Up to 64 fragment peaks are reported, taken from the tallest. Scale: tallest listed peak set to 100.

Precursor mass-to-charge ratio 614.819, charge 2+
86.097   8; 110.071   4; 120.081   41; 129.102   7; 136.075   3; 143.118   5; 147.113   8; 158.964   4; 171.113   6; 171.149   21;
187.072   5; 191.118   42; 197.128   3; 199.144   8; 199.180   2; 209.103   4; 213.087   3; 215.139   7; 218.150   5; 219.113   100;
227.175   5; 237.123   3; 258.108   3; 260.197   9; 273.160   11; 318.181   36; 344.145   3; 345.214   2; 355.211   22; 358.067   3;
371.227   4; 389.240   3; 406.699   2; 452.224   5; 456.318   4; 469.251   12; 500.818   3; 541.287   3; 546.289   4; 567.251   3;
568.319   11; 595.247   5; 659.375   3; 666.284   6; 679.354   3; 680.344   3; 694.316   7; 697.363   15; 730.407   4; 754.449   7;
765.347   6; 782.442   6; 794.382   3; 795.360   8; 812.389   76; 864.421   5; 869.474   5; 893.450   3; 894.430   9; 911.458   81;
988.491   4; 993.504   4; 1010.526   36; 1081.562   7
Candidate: FAVVDEVNHAK, near certain
Modified residues: none | Calculated mass: 1227.6248 Da | Protein: Peptide/opine/nickel ABC uptake transporter, permease protein (appB, A0A060HH10) | Position in protein: 45-55 | Protein's organism: Nitrososphaera viennensis
Peak identities: imm. H = 110.07, imm. F = 120.08, y1-H2O = 129.10, int AV-CO = 143.12, y1 = 147.11, int AV = 171.11, int VV-CO = 171.15, a2 = 191.12, int VV = 199.14, int HA = 209.10, y2 = 218.15, b2 = 219.11, b3 = 318.18, int VDE = 344.15, y3 = 355.21, y7 2+ = 406.70, y4-NH3 = 452.22, y4 = 469.25, y10 2+ = 541.29, y5 = 568.32, y6-H2O = 679.35, y6 = 697.36, y7-H2O = 794.38, y7-NH3 = 795.36, y7 = 812.39, y8-H2O = 893.45, y8-NH3 = 894.43, y8 = 911.46, y9-NH3 = 993.50, y9 = 1010.53, y10 = 1081.56

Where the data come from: Sample organism: Nitrososphaera viennensis EN76. Experimental condition: strain: EN76; material: membrane fraction; medium: freshwater medium with ammonium chloride and pyruvate; setting: continuous bioreactor culture; extract: n-dodecyl-beta-D-maltoside solubilised membrane proteins, gel bands. Proteins were digested with trypsin. The data come from Q Exactive HF. Charge deconvolution was applied to those fragments whose charge was readable.